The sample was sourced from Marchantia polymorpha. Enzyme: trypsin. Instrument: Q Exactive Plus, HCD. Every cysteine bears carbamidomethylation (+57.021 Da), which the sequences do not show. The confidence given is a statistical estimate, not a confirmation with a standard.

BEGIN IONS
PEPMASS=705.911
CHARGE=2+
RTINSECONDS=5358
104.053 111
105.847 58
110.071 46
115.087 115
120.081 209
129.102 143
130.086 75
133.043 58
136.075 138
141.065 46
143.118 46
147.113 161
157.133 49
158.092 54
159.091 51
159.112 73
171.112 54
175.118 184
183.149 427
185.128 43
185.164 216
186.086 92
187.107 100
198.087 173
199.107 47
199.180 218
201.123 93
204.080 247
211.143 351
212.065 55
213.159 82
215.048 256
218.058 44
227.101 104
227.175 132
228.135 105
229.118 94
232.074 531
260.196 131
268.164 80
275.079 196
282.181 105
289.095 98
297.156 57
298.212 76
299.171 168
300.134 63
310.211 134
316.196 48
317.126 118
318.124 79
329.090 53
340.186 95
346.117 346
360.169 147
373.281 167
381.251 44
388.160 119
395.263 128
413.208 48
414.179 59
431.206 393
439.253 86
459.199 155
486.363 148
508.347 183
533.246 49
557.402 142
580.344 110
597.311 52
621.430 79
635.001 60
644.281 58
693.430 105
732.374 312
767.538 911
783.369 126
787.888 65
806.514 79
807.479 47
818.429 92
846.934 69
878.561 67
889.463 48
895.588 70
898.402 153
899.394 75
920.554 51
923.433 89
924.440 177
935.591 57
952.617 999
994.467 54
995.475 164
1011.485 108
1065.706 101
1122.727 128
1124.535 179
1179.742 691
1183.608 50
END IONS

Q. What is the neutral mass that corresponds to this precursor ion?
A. The expression (m/z − 1.00728) × 2 evaluates to 1409.807 Da.

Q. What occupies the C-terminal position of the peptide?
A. K = lysine.

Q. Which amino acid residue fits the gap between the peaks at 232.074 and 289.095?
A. The gap is 57.021, which matches glycine (G), residue mass 57.021.

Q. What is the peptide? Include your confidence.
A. ACGGIGQPLALLLK (99%)

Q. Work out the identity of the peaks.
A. y1-H2O 129.10; y1-NH3 130.09; C(cam) immonium 133.04; y1 147.11; a2 204.08; int(GGI) 228.14; b2 232.07; y2 260.20; int(CGG) 275.08; int(PLA) 282.18; b3 289.10; int(LAL) 298.21; int(IGQ) 299.17; a4 318.12; b4 346.12; y3 373.28; int(PLAL) 395.26; a5 431.21; b5 459.20; y4 486.36; int(PLALL) 508.35; y5 557.40; int(PLALLL) 621.43; b7 644.28; y7 767.54; y8-NH3 878.56; y8 895.59; y9-NH3 935.59; y9 952.62; y10 1065.71; y11 1122.73; y12 1179.74

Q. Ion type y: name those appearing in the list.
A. y1, y2, y3, y4, y5, y7, y8, y9, y10, y11 and y12.

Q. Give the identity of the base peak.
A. Ion: y9. m/z: 952.617. Corresponds to the last 9 residues (GQPLALLLK), charge 1+.

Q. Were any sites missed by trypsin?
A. The peptide contains none.

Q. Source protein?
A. Malate dehydrogenase (AXG93_3384s1160, A0A176WH29), residues 46 to 59.